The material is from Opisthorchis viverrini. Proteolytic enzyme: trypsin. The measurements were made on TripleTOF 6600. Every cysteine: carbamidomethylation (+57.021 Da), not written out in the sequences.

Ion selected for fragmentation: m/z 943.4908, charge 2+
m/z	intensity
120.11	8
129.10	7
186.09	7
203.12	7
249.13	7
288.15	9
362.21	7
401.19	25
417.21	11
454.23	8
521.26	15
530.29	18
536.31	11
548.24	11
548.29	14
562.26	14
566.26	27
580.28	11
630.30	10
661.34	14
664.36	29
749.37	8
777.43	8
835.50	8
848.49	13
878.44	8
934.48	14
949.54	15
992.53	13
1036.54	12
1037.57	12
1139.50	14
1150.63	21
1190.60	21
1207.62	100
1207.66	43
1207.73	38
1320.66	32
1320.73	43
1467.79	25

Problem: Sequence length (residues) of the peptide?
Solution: 17 amino acid residues.

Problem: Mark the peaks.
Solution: 129.10 = y_1-H2O+, 362.21 = TFI internal, 401.19 = b_4-H2O+, 536.31 = y_4+, 548.24 = b_5-H2O+, 566.26 = b_5+, 661.34 = b_6-H2O+, 664.36 = y_5+, 848.49 = y_7+, 934.48 = p-H2O++, 949.54 = y_8+, 1150.63 = y_10+, 1190.60 = y_11-NH3+, 1207.62 = y_11+, 1320.73 = y_12+, 1467.79 = y_13+

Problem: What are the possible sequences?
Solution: {"MSVTFIGNSTAIQELFK": "99%"}